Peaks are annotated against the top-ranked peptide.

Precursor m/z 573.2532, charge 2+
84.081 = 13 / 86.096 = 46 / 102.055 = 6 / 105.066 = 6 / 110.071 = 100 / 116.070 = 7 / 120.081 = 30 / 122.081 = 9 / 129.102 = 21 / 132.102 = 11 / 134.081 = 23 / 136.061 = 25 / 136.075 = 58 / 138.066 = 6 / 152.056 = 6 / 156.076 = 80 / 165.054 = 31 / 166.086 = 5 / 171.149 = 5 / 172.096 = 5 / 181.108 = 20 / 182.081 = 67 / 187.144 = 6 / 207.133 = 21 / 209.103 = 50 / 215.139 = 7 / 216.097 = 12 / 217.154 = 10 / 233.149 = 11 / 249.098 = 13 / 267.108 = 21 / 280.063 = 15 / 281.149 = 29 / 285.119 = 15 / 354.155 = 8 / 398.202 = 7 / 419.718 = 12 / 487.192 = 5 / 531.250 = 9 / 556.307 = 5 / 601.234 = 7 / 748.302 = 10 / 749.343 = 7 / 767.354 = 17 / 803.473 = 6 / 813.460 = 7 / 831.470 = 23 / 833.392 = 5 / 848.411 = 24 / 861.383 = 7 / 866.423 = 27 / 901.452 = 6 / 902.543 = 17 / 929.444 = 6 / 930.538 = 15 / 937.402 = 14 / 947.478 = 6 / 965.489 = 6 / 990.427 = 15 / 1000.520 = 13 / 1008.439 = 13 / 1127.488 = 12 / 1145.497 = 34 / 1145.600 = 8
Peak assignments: y1 156.076, y2 285.119, y3 398.202, y7 937.402, y8 1008.439, b2 209.103, b4 487.192, b5 601.234, b6 748.302, b7 861.383, b8 990.427, y1-H2O 138.066, y2-H2O 267.108, b3-H2O 354.155, a2 181.108, a7 833.392, p 1145.497, L/I immonium 86.096, E immonium 102.055, H immonium 110.071, F immonium 120.081, Y immonium 136.075
Rank 1: HAYDNFLEH (prob. 0.99)
Share of listed intensity explained: 49% | From protein: TOM1-like protein 1 (TOM1L1, O75674) | Residues: 390-398 | Protein's organism: Homo sapiens | Order not shown by the fragments: Y3-D4

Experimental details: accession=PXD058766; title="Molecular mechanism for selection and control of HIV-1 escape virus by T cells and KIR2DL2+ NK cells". Species in the dataset: Homo sapiens and Human immunodeficiency virus 1. The experiment did not involve protease digestion of the sample. Measurements were performed with Q Exactive HF as the instrument.